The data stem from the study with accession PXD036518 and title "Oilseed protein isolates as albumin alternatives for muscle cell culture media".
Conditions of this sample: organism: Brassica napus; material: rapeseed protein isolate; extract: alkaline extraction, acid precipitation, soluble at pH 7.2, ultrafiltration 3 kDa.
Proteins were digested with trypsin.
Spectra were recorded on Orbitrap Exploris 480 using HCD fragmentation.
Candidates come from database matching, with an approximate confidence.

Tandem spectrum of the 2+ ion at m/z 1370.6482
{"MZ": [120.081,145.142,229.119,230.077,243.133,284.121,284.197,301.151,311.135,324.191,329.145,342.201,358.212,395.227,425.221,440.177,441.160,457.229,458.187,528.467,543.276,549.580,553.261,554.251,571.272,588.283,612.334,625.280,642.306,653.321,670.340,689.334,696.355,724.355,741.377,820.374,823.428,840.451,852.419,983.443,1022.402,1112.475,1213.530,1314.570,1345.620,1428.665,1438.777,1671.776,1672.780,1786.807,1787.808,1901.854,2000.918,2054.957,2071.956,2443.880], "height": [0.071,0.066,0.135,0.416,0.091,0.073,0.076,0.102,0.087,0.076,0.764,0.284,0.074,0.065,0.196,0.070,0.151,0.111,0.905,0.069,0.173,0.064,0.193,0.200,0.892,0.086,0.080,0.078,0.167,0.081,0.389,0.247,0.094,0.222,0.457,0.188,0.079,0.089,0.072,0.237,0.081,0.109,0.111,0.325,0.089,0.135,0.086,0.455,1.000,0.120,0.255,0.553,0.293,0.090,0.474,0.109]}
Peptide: NDVELVAVNDPFITTEYMTYMFK
Match confidence: almost certain
Backbone bonds with an ion: 17 of 22 | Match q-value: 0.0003 | Order taken from the database: N1-D2, P11-I13, M21-K23
Annotation:
b(4) 458.19
b(5) 571.27
b(3) 329.15
b(7) 741.38
y(13) 1671.78
b(2) 230.08
b(6) 670.34
y(10) 1314.57
int. VEL 342.20
y(14) M+1 1787.81
y(5) 689.33
y(7) 983.44
b(7)-NH3 724.36
b(5)-NH3 554.25
y(3) 425.22
b(5)-H2O 553.26
y(6) 820.37
a(5) 543.28
b(4)-NH3 441.16
int. VE 229.12
y(14) 1786.81
int. DVEL 457.23
y(9) 1213.53
y(8) 1112.48
a(3) 301.15
int. EL 243.13
b(8) 840.45
b(3)-H2O 311.14
y(4) 588.28
int. VEL-H2O 324.19
int. LVA 284.20
int. PFI 358.21
immonium F 120.08
b(4)-H2O 440.18